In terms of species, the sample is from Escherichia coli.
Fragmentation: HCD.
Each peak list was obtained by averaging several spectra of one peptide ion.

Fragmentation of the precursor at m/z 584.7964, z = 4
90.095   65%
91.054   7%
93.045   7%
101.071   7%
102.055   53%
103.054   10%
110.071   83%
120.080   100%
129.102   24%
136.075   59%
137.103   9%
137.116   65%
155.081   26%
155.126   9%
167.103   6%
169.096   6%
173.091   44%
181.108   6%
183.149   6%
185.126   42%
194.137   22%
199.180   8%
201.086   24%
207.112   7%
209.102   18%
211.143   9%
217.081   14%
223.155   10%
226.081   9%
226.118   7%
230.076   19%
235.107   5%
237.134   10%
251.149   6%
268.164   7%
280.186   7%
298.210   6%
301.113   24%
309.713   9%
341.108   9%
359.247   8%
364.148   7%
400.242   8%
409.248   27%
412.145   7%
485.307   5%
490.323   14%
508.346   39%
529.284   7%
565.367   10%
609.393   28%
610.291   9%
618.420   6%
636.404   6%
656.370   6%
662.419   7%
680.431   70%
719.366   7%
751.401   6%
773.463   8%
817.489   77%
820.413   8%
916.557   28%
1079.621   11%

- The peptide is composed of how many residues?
  Peptide length = 21 residues.

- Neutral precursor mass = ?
  The m/z less the proton mass (1.00728), all multiplied by 4, is 2335.156 Da.

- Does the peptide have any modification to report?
  Yes. Reportable: a heavy SILAC label on K4 and a heavy SILAC label on R21.

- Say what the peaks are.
  120.08 → immonium F
110.07 → immonium H
817.49 → y7
680.43 → y6
136.08 → immonium Y
102.06 → immonium E
173.09 → a2
185.13 → y1
508.35 → y4
609.39 → y5
916.56 → y8
409.25 → y7^2+
301.11 → NDA internal
201.09 → b2
194.14 → GK(+8.01) internal
230.08 → ND internal
209.10 → HA internal
217.08 → SE internal
1079.62 → y9
237.13 → VH internal
610.29 → b6
211.14 → PL internal
400.24 → y7-H2O^2+
364.15 → SEF internal
662.42 → y6-H2O
207.11 → AY-CO internal
298.21 → y2
183.15 → PL-CO internal
181.11 → HA-CO internal
235.11 → AY internal

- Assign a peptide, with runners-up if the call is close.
  1. AEGK(+8.01)SEFAENDAYVHATPLIR(+10.01) (almost certain)

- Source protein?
  Dihydrolipoyllysine-residue acetyltransferase component of pyruvate dehydrogenase complex (aceF, P06959), residues 314 to 334.

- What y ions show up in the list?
  y1, y2, y4, y5, y6, y7, y8 and y9.

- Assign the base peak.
  The ion immonium F gives the peak at m/z 120.080; it corresponds to the immonium ion of phenylalanine.